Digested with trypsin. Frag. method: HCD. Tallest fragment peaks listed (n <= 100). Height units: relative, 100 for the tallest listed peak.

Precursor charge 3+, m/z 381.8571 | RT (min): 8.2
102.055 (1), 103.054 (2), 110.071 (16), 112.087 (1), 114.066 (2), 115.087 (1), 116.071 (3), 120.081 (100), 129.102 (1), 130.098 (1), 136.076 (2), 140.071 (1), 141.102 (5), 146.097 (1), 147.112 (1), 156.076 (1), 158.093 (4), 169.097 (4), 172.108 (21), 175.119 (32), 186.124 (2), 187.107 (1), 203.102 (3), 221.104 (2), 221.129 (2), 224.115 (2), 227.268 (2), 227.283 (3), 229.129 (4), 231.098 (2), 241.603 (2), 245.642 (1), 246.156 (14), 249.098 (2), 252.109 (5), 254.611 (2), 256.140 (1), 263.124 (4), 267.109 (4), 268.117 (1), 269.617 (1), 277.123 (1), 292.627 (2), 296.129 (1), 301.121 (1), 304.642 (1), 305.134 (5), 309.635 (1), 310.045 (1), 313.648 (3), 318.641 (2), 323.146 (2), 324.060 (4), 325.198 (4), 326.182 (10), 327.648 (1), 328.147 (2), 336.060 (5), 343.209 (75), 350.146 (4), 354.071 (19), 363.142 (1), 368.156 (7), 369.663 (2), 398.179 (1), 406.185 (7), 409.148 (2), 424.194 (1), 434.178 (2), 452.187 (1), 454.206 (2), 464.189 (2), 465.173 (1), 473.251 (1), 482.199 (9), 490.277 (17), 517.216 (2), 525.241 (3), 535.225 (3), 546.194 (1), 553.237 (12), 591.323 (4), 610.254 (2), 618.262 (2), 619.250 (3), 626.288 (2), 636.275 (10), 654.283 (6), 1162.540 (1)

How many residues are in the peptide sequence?
10 residues in total.

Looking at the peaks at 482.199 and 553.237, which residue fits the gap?
The gap comes to 71.038. The residue that fits is alanine (A), residue mass 71.037.

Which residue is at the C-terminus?
Arginine, symbol R.

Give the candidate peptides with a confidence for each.
* TEHNATFPAR (99%)

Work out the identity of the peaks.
{"175.12": "y(1)", "246.16": "y(2)", "343.21": "y(3)", "172.11": "y(3)++", "490.28": "y(4)", "245.64": "y(4)++", "591.32": "y(5)", "231.10": "b(2)", "368.16": "b(3)", "482.20": "b(4)", "241.60": "b(4)++", "553.24": "b(5)", "277.12": "b(5)++", "654.28": "b(6)", "327.65": "b(6)++", "158.09": "y(1)-NH3", "229.13": "y(2)-NH3", "325.20": "y(3)-H2O", "326.18": "y(3)-NH3", "473.25": "y(4)-NH3", "350.15": "b(3)-H2O", "464.19": "b(4)-H2O", "465.17": "b(4)-NH3", "535.23": "b(5)-H2O", "268.12": "b(5)-H2O++", "636.28": "b(6)-H2O", "318.64": "b(6)-H2O++", "203.10": "a(2)", "454.21": "a(4)", "525.24": "a(5)", "626.29": "a(6)", "141.10": "PA-CO internal", "169.10": "PA internal", "224.12": "HN-CO internal", "249.10": "EH-H2O internal", "252.11": "HN internal", "267.11": "EH internal", "323.15": "HNA internal", "424.19": "HNAT internal", "452.19": "EHNA internal", "102.06": "Imm-E", "110.07": "Imm-H", "112.09": "Imm-R-NH3", "120.08": "Imm-F"}

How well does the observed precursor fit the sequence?
A theoretical m/z of 381.8562 puts the error at +2.3 ppm.

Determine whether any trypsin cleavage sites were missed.
Zero missed sites.